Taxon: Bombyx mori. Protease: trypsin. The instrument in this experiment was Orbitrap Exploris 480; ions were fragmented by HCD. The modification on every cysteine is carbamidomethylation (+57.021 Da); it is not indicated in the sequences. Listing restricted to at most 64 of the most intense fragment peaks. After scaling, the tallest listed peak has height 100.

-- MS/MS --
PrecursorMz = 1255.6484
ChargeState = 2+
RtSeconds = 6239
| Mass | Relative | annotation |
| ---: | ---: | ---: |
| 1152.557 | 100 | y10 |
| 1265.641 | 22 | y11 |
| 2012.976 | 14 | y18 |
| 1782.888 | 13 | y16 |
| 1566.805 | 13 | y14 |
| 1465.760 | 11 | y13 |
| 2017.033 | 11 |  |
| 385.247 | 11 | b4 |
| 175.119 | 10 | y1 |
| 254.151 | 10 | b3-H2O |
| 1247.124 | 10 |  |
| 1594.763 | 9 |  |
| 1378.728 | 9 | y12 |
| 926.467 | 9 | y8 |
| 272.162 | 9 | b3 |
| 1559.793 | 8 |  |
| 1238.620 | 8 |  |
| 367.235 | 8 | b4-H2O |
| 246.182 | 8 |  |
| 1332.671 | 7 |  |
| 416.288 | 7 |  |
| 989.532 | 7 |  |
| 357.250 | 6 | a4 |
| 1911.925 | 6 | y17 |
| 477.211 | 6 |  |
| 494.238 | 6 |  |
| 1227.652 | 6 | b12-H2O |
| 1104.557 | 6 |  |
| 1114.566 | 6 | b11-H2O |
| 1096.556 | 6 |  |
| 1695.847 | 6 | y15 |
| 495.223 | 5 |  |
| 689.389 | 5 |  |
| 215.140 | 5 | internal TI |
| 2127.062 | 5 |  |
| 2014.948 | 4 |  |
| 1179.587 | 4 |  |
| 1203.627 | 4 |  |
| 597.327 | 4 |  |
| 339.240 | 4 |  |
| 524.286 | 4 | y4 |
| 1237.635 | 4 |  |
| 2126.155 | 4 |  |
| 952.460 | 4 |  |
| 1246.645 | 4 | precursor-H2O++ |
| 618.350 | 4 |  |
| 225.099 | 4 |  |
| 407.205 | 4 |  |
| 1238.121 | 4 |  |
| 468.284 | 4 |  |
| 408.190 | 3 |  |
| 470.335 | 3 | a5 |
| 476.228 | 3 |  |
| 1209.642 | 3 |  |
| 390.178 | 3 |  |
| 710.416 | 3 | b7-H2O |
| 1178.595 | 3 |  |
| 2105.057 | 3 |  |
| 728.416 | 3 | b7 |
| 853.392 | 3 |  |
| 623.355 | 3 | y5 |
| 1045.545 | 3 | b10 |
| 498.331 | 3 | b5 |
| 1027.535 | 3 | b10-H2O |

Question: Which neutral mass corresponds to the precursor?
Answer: Neutral mass: 2509.282 Da; formula: (m/z − 1.00728) × 2.

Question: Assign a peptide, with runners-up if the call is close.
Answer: IGTIITESETSLIPESSEVSYVR (prob. 99%)

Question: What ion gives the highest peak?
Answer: The peak at m/z 1152.557 belongs to y10, i.e. the last 10 residues (PESSEVSYVR), charge 1+.